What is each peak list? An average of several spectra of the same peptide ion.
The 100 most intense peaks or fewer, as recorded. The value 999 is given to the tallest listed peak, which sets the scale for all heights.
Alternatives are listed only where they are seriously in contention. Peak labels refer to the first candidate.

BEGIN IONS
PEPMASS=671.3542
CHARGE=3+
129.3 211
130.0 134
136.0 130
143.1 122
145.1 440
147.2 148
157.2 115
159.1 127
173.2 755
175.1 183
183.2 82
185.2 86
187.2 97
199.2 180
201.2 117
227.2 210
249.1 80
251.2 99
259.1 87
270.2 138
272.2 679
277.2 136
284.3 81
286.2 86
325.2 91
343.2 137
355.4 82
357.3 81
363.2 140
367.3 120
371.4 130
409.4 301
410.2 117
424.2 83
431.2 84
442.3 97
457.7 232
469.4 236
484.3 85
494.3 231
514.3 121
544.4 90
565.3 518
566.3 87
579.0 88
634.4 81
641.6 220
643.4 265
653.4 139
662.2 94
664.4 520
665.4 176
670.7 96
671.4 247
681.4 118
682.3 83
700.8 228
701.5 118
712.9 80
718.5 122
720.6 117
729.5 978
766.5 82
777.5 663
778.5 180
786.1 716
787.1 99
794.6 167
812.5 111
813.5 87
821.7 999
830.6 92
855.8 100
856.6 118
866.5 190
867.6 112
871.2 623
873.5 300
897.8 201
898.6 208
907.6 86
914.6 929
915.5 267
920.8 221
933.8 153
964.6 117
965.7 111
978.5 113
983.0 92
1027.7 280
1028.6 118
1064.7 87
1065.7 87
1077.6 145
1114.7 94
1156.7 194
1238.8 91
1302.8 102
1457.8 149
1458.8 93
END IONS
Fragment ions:
mz,ion
175.1,y1+ +R
363.2,y3+ +TS
494.3,y4+ +M
565.3,y5+ +A
664.4,y6+ +V
777.5,y7+ +L
914.6,y8+ +H
1027.7,y9+ +L
514.3,y9++
1156.7,y10+ +E
579.0,y10++
643.4,y11++ +E
1457.8,y13+ +GD
729.5,y13++
786.1,y14++ +L
821.7,y15++ +A
871.2,y16++ +V
920.8,y17++ +V
173.2,b2+ +TA
272.2,b3+ +V
371.4,b4+ +V
442.3,b5+ +A
856.6,b9+
157.2,y1-H2O+
484.3,b10-H2O++
145.1,a2+
566.3,y5+ isotope
665.4,y6+ isotope
778.5,y7+ isotope
915.5,y8+ isotope
1028.6,y9+ isotope
1458.8,y13+ isotope
ID: TAVVALGDEELHLVAMTSR [confident]
Explained intensity: 56% | Stretches of unproven order: T1-A2, G7-D8, T17-S18

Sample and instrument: Taxon: Zea mays. Which fragmentation method? HCD. Fragment tolerance: 0.5 m/z.